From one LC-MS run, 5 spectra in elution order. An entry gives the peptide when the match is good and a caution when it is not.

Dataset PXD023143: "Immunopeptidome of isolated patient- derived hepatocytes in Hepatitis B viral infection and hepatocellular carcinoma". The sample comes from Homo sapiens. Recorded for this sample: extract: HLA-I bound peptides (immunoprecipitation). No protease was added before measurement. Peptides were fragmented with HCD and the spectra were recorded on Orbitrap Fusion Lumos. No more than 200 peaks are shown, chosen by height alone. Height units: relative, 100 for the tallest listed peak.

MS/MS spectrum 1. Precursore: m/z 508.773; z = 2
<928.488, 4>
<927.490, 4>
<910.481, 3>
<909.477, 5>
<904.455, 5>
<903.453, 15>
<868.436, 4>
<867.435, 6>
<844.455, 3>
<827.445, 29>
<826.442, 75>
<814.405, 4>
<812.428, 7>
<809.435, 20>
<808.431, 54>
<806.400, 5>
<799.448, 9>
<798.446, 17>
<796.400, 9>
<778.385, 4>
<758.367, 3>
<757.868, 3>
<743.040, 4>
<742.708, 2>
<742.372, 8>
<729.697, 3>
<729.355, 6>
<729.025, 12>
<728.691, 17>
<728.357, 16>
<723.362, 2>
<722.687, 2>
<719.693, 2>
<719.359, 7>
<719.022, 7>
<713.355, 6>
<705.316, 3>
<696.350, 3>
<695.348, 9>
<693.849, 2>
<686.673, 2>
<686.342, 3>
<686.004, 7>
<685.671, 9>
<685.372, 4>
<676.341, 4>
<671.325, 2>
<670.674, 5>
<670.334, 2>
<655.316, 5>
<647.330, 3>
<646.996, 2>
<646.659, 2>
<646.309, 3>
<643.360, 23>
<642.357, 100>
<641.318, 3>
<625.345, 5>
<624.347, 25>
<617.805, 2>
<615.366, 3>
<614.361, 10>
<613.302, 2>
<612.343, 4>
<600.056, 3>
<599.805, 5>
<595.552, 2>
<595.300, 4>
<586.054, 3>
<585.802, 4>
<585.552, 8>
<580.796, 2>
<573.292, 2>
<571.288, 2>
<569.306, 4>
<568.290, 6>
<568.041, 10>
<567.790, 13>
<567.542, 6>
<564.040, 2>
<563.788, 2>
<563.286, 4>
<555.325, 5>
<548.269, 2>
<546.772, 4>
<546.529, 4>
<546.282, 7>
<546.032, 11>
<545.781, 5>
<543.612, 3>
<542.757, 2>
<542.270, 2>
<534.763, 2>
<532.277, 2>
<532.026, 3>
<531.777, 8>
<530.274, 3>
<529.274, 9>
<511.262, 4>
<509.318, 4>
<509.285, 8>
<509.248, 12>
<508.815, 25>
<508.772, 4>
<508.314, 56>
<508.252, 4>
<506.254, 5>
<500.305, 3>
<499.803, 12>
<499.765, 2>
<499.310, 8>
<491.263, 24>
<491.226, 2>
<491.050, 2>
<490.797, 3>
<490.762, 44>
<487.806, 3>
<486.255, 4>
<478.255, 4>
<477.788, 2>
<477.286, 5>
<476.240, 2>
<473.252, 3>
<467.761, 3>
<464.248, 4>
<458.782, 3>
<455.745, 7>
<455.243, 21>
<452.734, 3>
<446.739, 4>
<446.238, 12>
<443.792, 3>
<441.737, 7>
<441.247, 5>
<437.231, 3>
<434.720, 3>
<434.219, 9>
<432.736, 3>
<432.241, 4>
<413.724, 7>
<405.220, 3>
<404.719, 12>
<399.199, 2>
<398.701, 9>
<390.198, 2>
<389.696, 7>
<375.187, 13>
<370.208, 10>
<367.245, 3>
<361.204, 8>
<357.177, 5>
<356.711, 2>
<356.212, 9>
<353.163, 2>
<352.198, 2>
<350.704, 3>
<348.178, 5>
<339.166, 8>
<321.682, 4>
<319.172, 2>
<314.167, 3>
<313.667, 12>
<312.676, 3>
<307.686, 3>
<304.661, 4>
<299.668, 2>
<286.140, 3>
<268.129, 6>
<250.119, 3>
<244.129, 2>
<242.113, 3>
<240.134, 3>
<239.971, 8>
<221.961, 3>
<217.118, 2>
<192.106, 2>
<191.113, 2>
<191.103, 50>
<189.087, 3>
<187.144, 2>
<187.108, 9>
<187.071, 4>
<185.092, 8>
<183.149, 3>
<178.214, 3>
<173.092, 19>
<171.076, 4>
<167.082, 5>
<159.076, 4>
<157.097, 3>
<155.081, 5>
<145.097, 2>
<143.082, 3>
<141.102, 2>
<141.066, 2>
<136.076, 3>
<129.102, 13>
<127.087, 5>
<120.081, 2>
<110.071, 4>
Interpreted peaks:
642.357	b6
826.442	b8
808.431	b8-18
191.103	y2
827.445	b8 isotope
624.347	b6-18
643.360	b6 isotope
455.243	b9-18^2+
809.435	b8-18 isotope
173.092	y2-18
798.446	a8
903.453	y9
375.187	y4
404.719	b8-18^2+
370.208	b7^2+
614.361	a6
529.274	internal-PRTSS
799.448	a8 isotope
361.204	b7-18^2+
185.092	internal-SP
413.724	b8^2+
455.745	b9-18^2+ isotope
268.129	internal-PST-18
909.477	b9-18
357.177	y4-18
555.325	b5
806.400	y8
625.345	b6-18 isotope
167.082	internal-SP-18
904.455	y9 isotope
464.248	b9^2+
321.682	b6^2+
508.772	parent^2+
928.488	b9 isotope
171.076	internal-TS-18
927.490	b9
405.220	b8-18^2+ isotope
910.481	b9-18 isotope
312.676	b6-18^2+
286.140	internal-PST
157.097	internal-SP-28
530.274	internal-PRTSS isotope
183.149	a2
367.245	b3
615.366	a6 isotope
189.087	internal-TS
192.106	y2 isotope
499.765	parent-18^2+
Candidate: LPRTSSPSTA
Chance of being right: 95%
Other contenders: none
Intensity explained: 44% | Measured neutral mass: 1015.531 Da | Order not fixed by the main ion series: T4-S5

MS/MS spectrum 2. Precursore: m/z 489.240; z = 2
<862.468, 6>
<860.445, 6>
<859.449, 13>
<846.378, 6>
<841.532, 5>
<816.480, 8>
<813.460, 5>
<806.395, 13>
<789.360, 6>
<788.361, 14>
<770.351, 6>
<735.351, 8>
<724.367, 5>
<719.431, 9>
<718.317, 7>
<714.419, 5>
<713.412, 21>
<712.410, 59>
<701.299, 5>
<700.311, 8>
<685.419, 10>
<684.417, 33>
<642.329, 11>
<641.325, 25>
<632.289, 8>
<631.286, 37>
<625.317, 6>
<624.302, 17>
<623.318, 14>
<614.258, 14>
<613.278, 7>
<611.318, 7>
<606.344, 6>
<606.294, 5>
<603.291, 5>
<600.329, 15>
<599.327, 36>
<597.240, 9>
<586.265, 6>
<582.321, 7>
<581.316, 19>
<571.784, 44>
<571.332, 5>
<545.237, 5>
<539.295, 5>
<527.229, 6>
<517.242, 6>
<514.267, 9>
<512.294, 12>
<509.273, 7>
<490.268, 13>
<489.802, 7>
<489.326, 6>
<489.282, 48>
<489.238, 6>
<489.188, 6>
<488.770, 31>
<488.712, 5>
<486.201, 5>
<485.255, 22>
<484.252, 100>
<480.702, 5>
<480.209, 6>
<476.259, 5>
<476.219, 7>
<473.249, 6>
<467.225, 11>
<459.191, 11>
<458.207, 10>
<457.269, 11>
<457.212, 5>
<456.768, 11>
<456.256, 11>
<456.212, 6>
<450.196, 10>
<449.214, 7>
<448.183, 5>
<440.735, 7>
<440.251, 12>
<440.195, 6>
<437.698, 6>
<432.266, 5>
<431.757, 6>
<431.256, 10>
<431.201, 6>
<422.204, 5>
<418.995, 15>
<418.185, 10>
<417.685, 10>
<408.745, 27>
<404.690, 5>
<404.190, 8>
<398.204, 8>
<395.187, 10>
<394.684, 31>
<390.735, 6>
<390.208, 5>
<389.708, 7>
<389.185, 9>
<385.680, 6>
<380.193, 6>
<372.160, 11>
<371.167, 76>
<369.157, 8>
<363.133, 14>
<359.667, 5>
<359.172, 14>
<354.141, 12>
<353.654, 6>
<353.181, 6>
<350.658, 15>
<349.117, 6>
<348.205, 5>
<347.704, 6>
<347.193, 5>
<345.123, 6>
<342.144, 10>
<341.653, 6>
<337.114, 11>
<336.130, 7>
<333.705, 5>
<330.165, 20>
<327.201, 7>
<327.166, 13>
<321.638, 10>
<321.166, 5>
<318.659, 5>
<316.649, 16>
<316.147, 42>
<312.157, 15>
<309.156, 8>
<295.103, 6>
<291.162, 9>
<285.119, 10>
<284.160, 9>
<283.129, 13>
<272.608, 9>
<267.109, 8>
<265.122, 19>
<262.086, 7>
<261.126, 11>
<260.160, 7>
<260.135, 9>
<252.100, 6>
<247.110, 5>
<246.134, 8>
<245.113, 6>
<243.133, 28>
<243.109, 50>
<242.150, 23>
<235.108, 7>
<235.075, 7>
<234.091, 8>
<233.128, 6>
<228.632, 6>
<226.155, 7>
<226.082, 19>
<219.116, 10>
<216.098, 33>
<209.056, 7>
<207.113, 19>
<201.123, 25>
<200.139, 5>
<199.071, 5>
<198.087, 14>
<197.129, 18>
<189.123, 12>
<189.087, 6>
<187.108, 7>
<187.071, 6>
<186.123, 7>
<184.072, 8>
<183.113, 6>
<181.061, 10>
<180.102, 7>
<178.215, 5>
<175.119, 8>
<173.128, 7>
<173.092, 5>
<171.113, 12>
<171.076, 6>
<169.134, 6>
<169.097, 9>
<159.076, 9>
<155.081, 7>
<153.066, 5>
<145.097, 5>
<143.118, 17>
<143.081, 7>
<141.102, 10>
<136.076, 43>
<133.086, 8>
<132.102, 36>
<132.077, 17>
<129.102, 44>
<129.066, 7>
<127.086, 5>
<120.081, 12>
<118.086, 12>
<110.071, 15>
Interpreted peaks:
484.252	b4
371.167	b3
243.109	b2
631.286	b5
132.102	y1
243.133	y2-17
242.150	y2-18
485.255	b4 isotope
330.165	y3-17
226.082	b2-17
614.258	b5-17
363.133	internal-M[Oxidation]SQ
354.141	b3-17
467.225	b4-17
456.256	a4
389.185	internal-QIM[Oxidation]
632.289	b5 isotope
700.311	b6-18
476.219	y4-18
718.317	b6
613.278	b5-18
260.160	y2
345.123	internal-M[Oxidation]SQ-18
489.238	parent^2+
846.378	b7
517.242	internal-QQIM[Oxidation]
701.299	b6-17
347.193	y3
603.291	a5
Candidate: NQQIM[Oxidation]SQI
Chance of being right: 98%
Other contenders: none
Intensity explained: 23% | Measured neutral mass: 976.465 Da | Order not fixed by the main ion series: N1-Q2

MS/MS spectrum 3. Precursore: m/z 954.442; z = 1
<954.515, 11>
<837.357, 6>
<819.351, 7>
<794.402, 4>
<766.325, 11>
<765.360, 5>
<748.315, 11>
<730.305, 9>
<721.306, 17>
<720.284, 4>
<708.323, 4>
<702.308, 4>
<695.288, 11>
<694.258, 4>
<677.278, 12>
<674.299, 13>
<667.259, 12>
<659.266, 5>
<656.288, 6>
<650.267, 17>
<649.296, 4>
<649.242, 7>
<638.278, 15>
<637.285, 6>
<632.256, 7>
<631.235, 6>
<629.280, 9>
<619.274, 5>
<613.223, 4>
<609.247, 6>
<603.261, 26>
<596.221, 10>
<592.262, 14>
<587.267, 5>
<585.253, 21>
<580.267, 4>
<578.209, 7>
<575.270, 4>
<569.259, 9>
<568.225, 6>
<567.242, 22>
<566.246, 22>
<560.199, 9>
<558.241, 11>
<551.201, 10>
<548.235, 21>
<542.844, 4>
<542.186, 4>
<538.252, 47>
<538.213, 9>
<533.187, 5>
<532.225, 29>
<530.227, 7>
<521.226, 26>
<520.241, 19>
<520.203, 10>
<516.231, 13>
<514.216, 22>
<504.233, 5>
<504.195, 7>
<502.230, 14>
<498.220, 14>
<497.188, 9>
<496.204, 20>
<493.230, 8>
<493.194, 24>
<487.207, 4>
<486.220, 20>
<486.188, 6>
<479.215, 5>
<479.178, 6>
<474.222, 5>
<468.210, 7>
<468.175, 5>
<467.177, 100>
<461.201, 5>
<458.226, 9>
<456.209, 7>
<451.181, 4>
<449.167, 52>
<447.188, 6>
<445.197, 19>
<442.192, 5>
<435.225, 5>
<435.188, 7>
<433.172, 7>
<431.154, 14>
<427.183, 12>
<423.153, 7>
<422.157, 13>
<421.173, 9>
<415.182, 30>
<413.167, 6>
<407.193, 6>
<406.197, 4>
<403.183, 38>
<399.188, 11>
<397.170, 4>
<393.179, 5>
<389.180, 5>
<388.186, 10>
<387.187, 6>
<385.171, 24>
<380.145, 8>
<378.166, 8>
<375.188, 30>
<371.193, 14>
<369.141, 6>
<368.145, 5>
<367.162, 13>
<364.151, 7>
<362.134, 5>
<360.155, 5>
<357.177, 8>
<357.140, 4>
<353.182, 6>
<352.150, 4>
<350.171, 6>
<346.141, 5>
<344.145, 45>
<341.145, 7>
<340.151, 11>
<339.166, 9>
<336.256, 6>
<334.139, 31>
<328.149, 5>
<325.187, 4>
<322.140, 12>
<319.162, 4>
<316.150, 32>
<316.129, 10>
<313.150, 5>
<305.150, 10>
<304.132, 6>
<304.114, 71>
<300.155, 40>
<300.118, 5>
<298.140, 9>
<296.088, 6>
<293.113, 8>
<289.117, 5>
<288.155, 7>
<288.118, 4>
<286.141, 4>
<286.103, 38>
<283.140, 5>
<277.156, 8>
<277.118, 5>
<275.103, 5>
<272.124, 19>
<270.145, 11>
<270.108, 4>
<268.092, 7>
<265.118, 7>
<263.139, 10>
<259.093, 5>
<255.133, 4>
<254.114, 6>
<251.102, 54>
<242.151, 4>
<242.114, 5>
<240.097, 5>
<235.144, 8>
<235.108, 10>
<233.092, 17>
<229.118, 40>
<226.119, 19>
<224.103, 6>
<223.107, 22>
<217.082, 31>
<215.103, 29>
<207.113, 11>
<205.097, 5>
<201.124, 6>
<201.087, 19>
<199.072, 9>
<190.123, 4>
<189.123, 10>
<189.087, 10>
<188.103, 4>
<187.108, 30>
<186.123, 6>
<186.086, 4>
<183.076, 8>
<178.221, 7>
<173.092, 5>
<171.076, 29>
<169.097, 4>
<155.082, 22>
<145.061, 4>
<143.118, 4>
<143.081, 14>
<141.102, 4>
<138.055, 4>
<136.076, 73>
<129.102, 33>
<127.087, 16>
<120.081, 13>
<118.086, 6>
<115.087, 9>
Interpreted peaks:
467.177	b4
136.076	imm. Y
304.114	internal-STD
251.102	b2
449.167	b4-18
538.252	a5
344.145	internal-DVE
300.155	internal-VEA
286.103	internal-STD-18
403.183	internal-STDV
316.150	internal-TDV
415.182	internal-DVEA
566.246	b5
223.107	a2
548.235	b5-18
272.124	internal-EAA
371.193	y4-18
677.278	b6-18
748.315	b7-18
766.325	b7
695.288	b6
189.123	y2
298.140	internal-TDV-18
819.351	b8-18
254.114	internal-EAA-18
118.086	y1
837.357	b8
352.150	b3
242.151	y3-18
Candidate: YSTDVEAAV
Chance of being right: 90%
Other contenders: none
Intensity explained: 33% | Measured neutral mass: 953.435 Da | Order not fixed by the main ion series: Y1-S2

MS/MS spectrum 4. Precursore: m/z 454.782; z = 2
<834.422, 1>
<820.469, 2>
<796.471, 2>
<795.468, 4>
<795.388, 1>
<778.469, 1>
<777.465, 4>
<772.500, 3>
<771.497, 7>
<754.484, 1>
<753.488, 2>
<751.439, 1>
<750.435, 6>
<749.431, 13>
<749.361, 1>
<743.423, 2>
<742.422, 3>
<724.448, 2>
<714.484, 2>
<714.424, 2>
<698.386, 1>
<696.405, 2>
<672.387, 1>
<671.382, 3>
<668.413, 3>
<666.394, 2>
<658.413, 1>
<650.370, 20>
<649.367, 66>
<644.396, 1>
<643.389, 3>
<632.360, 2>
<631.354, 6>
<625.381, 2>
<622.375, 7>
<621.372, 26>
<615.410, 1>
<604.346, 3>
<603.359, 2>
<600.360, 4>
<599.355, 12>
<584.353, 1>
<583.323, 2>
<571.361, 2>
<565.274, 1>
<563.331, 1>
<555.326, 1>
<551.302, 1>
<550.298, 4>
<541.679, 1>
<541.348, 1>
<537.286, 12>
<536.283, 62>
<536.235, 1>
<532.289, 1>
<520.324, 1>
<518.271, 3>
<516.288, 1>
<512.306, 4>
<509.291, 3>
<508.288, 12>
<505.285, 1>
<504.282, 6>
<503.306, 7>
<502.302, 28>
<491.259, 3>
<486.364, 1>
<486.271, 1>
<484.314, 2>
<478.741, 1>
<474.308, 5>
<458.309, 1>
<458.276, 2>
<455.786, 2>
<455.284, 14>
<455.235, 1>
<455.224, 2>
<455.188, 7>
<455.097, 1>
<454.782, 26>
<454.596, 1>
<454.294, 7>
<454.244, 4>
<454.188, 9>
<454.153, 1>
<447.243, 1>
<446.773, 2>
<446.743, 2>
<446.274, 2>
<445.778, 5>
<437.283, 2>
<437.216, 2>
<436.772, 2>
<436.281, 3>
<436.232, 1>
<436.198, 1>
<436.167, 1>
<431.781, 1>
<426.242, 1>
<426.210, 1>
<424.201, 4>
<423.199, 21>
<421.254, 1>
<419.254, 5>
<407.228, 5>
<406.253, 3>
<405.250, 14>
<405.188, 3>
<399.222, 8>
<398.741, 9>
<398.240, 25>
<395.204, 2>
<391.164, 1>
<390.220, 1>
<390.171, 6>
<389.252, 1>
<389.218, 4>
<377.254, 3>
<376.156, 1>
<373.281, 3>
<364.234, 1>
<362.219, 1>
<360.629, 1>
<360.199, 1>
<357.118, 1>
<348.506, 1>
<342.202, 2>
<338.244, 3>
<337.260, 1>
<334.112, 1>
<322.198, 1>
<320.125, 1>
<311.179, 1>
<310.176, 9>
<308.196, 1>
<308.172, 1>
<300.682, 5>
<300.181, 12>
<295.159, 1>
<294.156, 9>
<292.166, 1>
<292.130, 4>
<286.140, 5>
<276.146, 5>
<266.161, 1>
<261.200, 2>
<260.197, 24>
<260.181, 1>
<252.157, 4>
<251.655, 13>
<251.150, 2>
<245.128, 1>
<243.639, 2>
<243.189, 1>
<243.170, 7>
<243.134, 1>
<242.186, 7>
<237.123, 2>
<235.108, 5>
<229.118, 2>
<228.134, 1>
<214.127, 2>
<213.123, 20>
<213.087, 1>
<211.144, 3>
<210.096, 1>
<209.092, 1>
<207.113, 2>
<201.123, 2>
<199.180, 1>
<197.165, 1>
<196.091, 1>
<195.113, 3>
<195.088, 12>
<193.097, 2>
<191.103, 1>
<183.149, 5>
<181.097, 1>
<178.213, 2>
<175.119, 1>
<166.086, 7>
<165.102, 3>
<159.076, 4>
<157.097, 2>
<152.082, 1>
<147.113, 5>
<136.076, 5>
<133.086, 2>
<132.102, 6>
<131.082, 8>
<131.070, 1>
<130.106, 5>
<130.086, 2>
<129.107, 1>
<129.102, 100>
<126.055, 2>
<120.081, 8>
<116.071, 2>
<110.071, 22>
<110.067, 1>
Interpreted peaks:
649.367	b6
536.283	b5
454.782	parent^2+
621.372	a6
260.197	y2
110.071	imm. H
423.199	b4
650.370	b6 isotope
455.284	internal-VELL
537.286	b5 isotope
195.088	b2
508.288	a5
294.156	b3
399.222	internal-GVEL
242.186	y2-18
771.497	y7
243.170	y2-17
622.375	a6 isotope
132.102	y1
631.354	b6-18
286.140	internal-GVE
445.778	parent-18^2+
276.146	b3-18
777.465	b7
424.201	b4 isotope
405.188	b4-18
509.291	a5 isotope
373.281	y3
518.271	b5-18
772.500	y7 isotope
395.204	a4
261.200	y2 isotope
446.274	parent-17^2+
632.360	b6-18 isotope
753.488	y7-18
484.314	internal-ELLK
446.773	parent-17^2+ isotope
342.202	internal-VEL
243.189	y2-18 isotope
266.161	a3
615.410	y5
778.469	b7 isotope
196.091	b2 isotope
486.364	y4
295.159	b3 isotope
Candidate: HGVELLKI
Chance of being right: 95%
Other contenders: none
Intensity explained: 42% | Measured neutral mass: 907.549 Da | Order not fixed by the main ion series: none

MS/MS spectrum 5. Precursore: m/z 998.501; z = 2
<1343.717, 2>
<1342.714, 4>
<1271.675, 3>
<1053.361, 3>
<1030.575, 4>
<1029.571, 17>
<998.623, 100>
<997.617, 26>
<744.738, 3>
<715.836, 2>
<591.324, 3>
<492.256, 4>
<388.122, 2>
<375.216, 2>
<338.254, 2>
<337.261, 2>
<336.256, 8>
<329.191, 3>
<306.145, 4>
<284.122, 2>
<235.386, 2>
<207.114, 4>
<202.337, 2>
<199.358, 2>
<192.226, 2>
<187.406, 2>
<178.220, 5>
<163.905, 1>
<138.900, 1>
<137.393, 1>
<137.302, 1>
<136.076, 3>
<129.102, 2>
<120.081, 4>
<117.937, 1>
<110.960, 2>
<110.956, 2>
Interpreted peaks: no assignments
Candidate: no peptide assigned
Measured neutral mass: 1994.987 Da